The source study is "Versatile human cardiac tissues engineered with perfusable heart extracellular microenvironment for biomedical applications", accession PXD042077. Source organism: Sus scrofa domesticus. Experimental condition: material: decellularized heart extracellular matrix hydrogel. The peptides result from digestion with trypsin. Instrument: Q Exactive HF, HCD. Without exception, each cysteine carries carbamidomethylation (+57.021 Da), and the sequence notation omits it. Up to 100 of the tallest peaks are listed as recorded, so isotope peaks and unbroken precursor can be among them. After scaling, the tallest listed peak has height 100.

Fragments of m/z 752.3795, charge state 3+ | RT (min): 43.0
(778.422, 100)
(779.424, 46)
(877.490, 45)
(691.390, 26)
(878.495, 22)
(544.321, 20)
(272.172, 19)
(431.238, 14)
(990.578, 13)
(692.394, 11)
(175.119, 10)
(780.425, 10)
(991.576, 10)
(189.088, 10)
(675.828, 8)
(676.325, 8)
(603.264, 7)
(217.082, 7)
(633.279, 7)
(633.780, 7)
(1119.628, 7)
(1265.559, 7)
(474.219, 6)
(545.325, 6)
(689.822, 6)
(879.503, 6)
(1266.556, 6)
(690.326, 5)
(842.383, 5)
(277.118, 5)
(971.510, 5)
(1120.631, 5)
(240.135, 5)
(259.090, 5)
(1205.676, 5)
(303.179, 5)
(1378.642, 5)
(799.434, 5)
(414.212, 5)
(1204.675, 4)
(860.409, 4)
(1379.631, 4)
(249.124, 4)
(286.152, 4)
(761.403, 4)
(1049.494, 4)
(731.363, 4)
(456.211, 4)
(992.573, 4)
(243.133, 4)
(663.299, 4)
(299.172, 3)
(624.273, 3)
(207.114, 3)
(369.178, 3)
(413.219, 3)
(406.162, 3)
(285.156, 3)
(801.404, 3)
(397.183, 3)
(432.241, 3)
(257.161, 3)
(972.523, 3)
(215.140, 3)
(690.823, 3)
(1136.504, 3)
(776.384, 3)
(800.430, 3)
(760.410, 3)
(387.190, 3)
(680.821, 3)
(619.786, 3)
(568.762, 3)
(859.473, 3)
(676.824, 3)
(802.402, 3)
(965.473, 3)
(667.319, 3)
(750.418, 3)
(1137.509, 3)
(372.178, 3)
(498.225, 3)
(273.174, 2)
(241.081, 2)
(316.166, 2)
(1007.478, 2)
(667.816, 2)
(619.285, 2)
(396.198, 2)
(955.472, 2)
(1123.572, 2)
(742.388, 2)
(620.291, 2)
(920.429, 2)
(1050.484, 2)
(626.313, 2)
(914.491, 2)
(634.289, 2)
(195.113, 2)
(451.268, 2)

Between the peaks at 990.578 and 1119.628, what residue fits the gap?
The residue mass of glutamate (E) is 129.043, which matches the gap of 129.050.

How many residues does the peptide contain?
18 residues in total.

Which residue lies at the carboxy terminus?
Arginine, R.

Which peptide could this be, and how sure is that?
SEKEEKEFEELVSFIQQR (confidence 0.99)

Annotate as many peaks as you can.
[(778.422, "y6"), (779.424, "y6 M+1"), (877.490, "y7"), (691.390, "y5"), (878.495, "y7 M+1"), (544.321, "y4"), (431.238, "y3"), (990.578, "y8"), (692.394, "y5 M+1"), (175.119, "y1"), (780.425, "y6 M+2"), (991.576, "y8 M+1"), (189.088, "a2"), (603.264, "b5"), (217.082, "b2"), (633.279, "b10(2+)"), (633.780, "b10(2+) M+1"), (1119.628, "y9"), (1265.559, "b10"), (474.219, "b4"), (545.325, "y4 M+1"), (689.822, "b11(2+)"), (879.503, "y7 M+2"), (1266.556, "b10 M+1"), (690.326, "b11(2+) M+1"), (842.383, "b7-H2O"), (277.118, "internal EF"), (1120.631, "y9 M+1"), (303.179, "y2"), (1378.642, "b11"), (414.212, "y3-NH3"), (860.409, "b7"), (249.124, "internal EF-CO"), (286.152, "y2-NH3"), (761.403, "y6-NH3"), (731.363, "b6"), (456.211, "b4-H2O"), (992.573, "y8 M+2"), (243.133, "internal EL"), (624.273, "b10-H2O(2+)"), (369.178, "internal EKE-H2O"), (406.162, "internal EFE"), (432.241, "y3 M+1"), (215.140, "internal EL-CO"), (690.823, "b11(2+) M+2"), (1136.504, "b9"), (760.410, "y6-H2O"), (387.190, "internal EKE"), (680.821, "b11-H2O(2+)"), (568.762, "b9(2+)"), (859.473, "y7-H2O"), (1137.509, "b9 M+1"), (372.178, "internal EEL"), (1007.478, "b8")]

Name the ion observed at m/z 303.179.
The identity of the m/z 303.179 peak is y2: the last 2 residues (QR), charge 1+.

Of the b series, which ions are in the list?
b2, b4, b5, b6, b7, b8, b9, b10 and b11.

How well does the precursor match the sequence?
Theoretical m/z = 752.3779, thus error = +2.2 ppm.

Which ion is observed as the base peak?
The annotation at m/z 778.422 is y6, which stands for the last 6 residues (SFIQQR), charge 1+.